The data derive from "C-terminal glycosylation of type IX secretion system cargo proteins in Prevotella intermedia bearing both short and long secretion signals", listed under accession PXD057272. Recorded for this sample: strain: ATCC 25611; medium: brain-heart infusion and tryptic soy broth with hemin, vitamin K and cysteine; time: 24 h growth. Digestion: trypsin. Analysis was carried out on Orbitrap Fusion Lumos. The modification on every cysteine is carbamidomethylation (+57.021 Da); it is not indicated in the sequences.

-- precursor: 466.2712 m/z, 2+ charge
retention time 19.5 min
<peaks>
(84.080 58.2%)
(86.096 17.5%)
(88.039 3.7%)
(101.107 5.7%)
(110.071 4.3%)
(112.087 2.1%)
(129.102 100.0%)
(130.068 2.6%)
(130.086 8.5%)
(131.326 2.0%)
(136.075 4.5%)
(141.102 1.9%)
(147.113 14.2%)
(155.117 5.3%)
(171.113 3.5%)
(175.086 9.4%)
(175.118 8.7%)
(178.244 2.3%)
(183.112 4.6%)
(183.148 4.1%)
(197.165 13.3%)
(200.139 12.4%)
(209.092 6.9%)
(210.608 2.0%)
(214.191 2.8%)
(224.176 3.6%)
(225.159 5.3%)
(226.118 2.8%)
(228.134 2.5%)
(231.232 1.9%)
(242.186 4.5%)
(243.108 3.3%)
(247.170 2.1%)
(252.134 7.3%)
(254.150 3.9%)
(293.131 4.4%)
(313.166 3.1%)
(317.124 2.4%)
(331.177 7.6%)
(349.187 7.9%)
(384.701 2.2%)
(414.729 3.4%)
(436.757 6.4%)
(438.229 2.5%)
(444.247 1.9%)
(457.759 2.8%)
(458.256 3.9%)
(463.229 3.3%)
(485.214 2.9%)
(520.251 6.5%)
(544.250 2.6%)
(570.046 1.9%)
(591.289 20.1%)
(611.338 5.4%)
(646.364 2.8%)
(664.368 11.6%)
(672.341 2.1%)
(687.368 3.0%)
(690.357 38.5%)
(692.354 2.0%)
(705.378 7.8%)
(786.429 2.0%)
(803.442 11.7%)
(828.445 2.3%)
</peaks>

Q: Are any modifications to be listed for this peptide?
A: Yes, it is modified: oxidation on W7.

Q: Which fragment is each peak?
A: [(147.113, "y1 +K"), (349.187, "y2 +W(ox)"), (463.229, "y3 +N"), (520.251, "y4 +G"), (591.289, "y5 +A"), (690.357, "y6 +V"), (803.442, "y7 +I"), (242.186, "b2 +KI"), (129.102, "y1-H2O"), (130.086, "y1-NH3"), (331.177, "y2-H2O"), (224.176, "b2-H2O"), (225.159, "b2-NH3"), (384.701, "b7-NH3++"), (101.107, "a1"), (214.191, "a2"), (457.759, "precursor-NH3++"), (228.134, "internal VAG"), (243.108, "internal AGN"), (84.080, "Imm-K-NH3"), (86.096, "Imm-L/I")]

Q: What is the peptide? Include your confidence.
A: {"KIVAGNW(ox)K": "90%"}

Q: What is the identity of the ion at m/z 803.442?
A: At m/z 803.442: y7, corresponding to the last 7 residues (IVAGNWK), charge 1+.

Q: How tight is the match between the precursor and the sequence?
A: Referenced to the computed m/z of 466.2716, the error is -0.9 ppm.